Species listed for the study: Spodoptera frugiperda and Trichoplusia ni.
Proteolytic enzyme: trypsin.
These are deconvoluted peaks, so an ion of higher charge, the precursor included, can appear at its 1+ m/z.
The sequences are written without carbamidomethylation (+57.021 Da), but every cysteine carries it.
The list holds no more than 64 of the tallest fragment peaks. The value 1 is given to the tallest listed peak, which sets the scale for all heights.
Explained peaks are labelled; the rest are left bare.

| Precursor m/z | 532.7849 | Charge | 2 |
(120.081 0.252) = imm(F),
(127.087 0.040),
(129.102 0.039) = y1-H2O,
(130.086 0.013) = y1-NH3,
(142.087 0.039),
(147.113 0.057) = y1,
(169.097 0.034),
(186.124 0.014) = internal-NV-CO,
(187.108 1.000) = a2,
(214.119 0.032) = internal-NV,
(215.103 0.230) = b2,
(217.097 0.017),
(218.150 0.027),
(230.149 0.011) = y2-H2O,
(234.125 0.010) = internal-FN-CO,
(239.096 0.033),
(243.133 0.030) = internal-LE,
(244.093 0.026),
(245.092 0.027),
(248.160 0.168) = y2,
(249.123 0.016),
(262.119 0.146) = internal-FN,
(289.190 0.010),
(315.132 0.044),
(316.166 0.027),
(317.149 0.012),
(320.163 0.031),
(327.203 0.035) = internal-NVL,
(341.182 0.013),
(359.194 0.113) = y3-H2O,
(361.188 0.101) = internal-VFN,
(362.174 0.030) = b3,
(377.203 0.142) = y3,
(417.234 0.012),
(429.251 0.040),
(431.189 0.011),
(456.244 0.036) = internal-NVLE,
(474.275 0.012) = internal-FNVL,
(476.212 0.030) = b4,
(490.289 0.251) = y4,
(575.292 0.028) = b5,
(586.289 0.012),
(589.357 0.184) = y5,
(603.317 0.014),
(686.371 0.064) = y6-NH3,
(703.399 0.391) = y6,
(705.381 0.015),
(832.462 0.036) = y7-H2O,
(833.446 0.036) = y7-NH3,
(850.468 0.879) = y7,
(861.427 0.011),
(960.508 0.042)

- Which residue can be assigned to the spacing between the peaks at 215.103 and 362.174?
  With a residue mass of 147.068, phenylalanine (F) matches the gap of 147.071.

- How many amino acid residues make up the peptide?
  Peptide length = 9 residues.

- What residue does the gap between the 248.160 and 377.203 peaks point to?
  Difference 129.043, in line with glutamate (E) (residue mass 129.043).

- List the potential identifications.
  DVFNVLETK, probability 99%

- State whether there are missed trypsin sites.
  No missed cleavages.

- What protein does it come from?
  Trafficking protein particle complex subunit (LOC113497809, A0A7E5VYD8, Trichoplusia ni), residues 81 to 89.

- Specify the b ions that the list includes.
  b2, b3, b4 and b5.